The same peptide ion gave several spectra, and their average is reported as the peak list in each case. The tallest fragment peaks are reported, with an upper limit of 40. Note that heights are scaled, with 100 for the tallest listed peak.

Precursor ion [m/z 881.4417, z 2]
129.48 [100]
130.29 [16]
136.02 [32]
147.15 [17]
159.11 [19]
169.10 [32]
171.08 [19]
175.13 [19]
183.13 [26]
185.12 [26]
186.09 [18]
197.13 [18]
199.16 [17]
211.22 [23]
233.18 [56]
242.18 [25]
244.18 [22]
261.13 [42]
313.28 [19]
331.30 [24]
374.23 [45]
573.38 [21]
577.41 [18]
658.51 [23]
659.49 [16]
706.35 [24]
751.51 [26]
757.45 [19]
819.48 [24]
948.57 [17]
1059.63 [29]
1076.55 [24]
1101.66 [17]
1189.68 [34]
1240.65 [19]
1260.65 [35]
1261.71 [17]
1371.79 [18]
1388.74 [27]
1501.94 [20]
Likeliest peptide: M(ox)ILQALQELEMDSPK 0.99
Mods: oxidation on M1; Chemical formula: C75H128N18O26S2; Theoretical neutral mass: 1760.8689 Da; Bonds covered: 12 of 14; Order not fixed by the main ion series: M1-I2, M11-D12
Explained peaks:
147.15 y1
233.18 a2
244.18 y2
261.13 b2
313.28 y3-H2O
331.30 y3
374.23 b3
573.38 b5
577.41 y5
658.51 a6
706.35 y6
751.51 y13²⁺
819.48 y7
948.57 y8
1076.55 y9
1189.68 y10
1260.65 y11
1261.71 y11+i
1371.79 y12-NH3
1388.74 y12
1501.94 y13

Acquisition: The material is from Zea mays. Frag. method: HCD. The fragment scans are low resolution (about ±0.5 m/z).